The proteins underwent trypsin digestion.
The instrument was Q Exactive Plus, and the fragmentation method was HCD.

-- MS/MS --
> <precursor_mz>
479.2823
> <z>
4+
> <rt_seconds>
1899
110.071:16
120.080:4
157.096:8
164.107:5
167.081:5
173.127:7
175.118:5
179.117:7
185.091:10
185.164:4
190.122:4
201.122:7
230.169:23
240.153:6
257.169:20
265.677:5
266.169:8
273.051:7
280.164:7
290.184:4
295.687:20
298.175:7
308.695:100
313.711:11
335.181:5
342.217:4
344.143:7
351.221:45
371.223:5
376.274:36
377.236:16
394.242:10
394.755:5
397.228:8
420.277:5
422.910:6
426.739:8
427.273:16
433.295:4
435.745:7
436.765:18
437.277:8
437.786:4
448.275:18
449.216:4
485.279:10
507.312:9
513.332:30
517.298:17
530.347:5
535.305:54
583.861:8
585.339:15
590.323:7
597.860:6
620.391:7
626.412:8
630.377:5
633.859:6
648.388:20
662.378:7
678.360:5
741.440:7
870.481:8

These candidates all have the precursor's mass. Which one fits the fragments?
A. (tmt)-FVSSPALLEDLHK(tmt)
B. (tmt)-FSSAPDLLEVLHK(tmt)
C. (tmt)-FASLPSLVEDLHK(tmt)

Choice C, (tmt)-FASLPSLVEDLHK(tmt). Matched b and y ions: 10 for A, 6 for B and 17 for C.

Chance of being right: 99%
Assigned peaks:
ion	m/z
imm. H	110.071
imm. F	120.080
int. PS-CO	157.096
int. PS-H2O	167.081
int. SL-CO	173.127
int. PS	185.091
int. SL	201.122
intact tag	230.169
y2 2+	257.169
int. SLP-H2O	280.164
int. SLP	298.175
y3 2+	313.711
int. VED	344.143
y4 2+	371.223
y1	376.274
b1	377.236
a2	420.277
y9 3+	422.910
y5-H2O 2+	426.739
y5 2+	435.745
b2	448.275
y6 2+	485.279
a3	507.312
y2	513.332
b3-H2O	517.298
b3	535.305
y8 2+	585.339
a4	620.391
y3	626.412
b4-H2O	630.377
y9 2+	633.859
b4	648.388
y4	741.440
y5	870.481